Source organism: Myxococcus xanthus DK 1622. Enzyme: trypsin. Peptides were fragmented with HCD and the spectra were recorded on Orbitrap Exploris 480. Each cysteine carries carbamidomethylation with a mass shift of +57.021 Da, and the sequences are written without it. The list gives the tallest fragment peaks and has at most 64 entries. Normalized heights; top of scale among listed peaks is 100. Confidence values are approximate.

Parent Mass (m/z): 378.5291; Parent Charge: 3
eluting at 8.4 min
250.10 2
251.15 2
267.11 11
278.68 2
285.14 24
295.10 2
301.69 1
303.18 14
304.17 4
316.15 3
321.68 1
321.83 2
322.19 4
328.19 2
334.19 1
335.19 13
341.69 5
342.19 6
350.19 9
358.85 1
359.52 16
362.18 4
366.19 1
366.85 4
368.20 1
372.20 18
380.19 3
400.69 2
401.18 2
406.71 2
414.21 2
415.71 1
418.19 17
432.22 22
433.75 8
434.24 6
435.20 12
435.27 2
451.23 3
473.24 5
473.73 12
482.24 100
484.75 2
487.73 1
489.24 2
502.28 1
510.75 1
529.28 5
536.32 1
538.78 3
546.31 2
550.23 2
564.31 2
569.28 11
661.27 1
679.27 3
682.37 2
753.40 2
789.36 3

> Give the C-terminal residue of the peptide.
Arginine, written R.

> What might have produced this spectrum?
#1 GLKREDMER - 99%

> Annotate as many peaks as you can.
y4-NH3++: 267.11
y2+: 304.17
y7+++: 321.83
b6-NH3++: 341.69
b6++: 350.19
y8+++: 359.52
int(RED): 401.18
b7-H2O++: 406.71
b7++: 415.71
y6++: 418.19
y3+: 435.20
y7-H2O++: 473.24
y7-NH3++: 473.73
y7++: 482.24
int(KRED): 529.28
y8++: 538.78
y4+: 550.23
y5-H2O+: 661.27
y5+: 679.27
Probably co-isolated: EHIAIHEAGR [z=3] - y3+ 303.18, b3+ 380.19, y4+ 432.22, b4+ 451.23, b5+ 564.31, y5+ 569.28, y6+ 682.37, y7+ 753.40